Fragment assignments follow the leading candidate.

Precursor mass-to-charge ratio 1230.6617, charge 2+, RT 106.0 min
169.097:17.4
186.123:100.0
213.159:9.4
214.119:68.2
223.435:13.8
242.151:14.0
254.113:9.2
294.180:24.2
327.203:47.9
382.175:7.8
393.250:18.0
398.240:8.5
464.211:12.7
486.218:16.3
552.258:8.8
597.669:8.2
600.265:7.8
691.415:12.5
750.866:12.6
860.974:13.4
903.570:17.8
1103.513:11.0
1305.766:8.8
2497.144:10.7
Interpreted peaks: y2 at 294.180; y3 at 393.250; y6 at 691.415; y8 at 903.570; y12 at 1305.766; b2 at 214.119; b3 at 327.203; a2 at 186.123; internal-VL at 213.159; internal-LQ at 242.151; internal-LVNA at 398.240; internal-PSSVD at 486.218
Plausible peptides:
1) NVLQPSSVDSQTAMVLVNAIVFK	strong, 90%
Elemental formula: C109H182N28O34S | Theoretical neutral mass: 2459.3094 Da | Mass error: -0.2 ppm | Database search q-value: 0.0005 | Observed mass: 2459.309 Da | Order not fixed by the main ion series: N1-V2, Q4-Q11, T12-V15, L16-V17, N18-I20, F22-K23

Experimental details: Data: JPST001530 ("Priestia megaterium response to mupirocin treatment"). The sample is from Priestia megaterium NBRC 15308 = ATCC 14581. Recorded for this sample: strain: NBRC 15308 (ATCC 14581). Proteins were subjected to digestion with trypsin. Instrument of acquisition: Q Exactive.